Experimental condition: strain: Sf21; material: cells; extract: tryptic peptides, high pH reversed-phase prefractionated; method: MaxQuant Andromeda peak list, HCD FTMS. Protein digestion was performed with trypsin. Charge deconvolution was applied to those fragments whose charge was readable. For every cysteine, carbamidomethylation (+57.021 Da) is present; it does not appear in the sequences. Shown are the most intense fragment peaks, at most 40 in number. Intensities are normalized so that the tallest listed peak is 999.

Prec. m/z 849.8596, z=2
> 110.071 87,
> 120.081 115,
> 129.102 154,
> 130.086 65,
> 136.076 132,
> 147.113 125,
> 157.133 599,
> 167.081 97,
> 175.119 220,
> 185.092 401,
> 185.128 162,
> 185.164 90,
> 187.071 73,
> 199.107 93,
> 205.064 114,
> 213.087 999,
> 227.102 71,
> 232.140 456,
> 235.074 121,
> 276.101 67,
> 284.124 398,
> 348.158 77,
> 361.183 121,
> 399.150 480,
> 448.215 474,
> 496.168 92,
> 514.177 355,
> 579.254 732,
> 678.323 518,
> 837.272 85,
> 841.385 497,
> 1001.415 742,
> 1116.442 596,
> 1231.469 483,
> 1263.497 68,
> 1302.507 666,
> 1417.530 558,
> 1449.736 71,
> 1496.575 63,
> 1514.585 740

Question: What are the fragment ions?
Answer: 175.12: y(1) +R, 232.14: y(2) +G, 361.18: y(3) +E, 448.22: y(4) +S, 579.25: y(5) +M, 678.32: y(6) +V, 841.39: y(7) +Y, 1001.42: y(8) +C, 1116.44: y(9) +D, 1231.47: y(10) +D, 1302.51: y(11) +A, 1417.53: y(12) +D, 1514.59: y(13) +P, 185.13: b(2) +AL, 1496.58: y(13)-H2O, 157.13: a(2), 185.09: internal PD-CO, 187.07: internal DA, 213.09: internal PD, 284.12: internal PDA, 399.15: internal PDAD, 514.18: internal PDADD, 136.08: Y immonium

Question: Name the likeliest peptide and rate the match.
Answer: ALPDADDCYVMSEGR
Certainty: very high

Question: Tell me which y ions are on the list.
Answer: y1, y2, y3, y4, y5, y6, y7, y8, y9, y10, y11, y12 and y13.